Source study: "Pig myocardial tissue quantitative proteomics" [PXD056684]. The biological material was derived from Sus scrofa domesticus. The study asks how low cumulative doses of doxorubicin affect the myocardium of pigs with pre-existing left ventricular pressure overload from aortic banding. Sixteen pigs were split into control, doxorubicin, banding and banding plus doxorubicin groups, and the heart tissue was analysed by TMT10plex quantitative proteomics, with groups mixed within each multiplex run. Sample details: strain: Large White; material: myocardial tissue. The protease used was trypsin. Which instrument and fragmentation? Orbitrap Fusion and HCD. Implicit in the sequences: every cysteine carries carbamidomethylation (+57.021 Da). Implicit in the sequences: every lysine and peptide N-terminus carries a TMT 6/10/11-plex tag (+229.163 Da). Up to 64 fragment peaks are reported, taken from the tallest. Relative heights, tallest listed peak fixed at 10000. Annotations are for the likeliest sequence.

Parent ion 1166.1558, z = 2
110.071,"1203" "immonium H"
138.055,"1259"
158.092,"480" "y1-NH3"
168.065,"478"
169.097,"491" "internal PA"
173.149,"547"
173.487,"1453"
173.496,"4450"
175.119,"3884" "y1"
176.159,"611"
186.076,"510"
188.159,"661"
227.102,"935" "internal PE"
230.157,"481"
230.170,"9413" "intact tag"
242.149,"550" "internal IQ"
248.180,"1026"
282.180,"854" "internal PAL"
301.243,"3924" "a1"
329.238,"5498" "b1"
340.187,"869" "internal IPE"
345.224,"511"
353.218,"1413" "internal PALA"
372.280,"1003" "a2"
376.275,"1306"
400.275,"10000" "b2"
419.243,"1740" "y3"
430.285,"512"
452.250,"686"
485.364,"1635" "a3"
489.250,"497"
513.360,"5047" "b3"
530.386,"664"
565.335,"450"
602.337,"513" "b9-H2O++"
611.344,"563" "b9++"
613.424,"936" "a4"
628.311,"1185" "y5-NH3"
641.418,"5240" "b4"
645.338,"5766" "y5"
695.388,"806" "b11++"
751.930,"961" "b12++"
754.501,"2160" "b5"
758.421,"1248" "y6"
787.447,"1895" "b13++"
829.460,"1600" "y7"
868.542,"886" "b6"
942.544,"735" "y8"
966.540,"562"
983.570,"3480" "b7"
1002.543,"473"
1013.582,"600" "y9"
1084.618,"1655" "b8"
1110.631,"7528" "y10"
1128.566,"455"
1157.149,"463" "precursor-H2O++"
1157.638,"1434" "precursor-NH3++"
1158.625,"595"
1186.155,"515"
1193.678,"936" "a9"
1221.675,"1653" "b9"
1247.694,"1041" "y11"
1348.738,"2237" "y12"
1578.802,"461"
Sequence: VAIQLNDTHPALAIPELMR
Probability correct: 99%
Calculated monoisotopic mass: 2330.2983 Da
Bond coverage: 16 of 18
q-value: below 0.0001
Precursor neutral mass: 2330.297 Da
Stretches of unproven order: P15-E16, L17-M18